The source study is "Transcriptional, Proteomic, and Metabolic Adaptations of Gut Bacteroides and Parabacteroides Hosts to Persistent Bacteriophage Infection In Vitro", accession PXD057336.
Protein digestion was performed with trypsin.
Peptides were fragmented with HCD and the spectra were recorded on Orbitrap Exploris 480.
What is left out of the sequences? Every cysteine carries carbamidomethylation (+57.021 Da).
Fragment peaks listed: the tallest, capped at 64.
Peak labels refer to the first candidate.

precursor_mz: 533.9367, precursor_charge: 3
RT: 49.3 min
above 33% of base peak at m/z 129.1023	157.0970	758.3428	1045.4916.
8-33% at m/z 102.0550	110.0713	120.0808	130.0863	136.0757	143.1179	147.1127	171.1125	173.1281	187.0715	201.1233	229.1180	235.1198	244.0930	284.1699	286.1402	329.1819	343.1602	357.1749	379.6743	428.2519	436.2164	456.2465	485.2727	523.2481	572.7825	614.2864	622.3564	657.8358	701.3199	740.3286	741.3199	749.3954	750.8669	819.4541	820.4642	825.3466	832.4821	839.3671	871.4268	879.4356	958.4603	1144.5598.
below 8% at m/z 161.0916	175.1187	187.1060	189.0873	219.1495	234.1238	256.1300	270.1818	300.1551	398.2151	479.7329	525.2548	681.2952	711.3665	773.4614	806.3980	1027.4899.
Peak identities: y1 (147.11), y2 (284.17), y3 (398.22), y5 (614.29), y6 (701.32), y7 (758.34), y7(2+) (379.67), y8 (871.43), y8(2+) (436.22), y9 (958.46), y9(2+) (479.73), y10 (1045.49), y10(2+) (523.25), y11 (1144.56), y11(2+) (572.78), y13(2+) (657.84), y15(2+) (750.87), b2 (157.10), b3 (286.14), b4 (343.16), b5 (456.25), y1-NH3 (130.09), y7-H2O (740.33), y7-NH3 (741.32), b8-H2O (711.37), a2 (129.10), a5 (428.25), internal GI-CO (143.12), internal GI (171.11), internal SI-CO (173.13), internal GE (187.07), internal VS (187.11), internal SI (201.12), internal EN (244.09), internal GIV (270.18), internal EGI (300.16), internal GEGI (357.17), immonium E (102.06), immonium H (110.07)
Potential peptides: {"VGEGIVSSIGSSENHK": 0.99}
Formula: C66H110N20O26 | Calculated monoisotopic mass: 1598.7900 Da | Explained intensity: 75% | Bonds covered: 14 of 15 | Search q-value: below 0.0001 | Neutral mass: 1598.788 Da | Order not fixed by the main ion series: S12-E13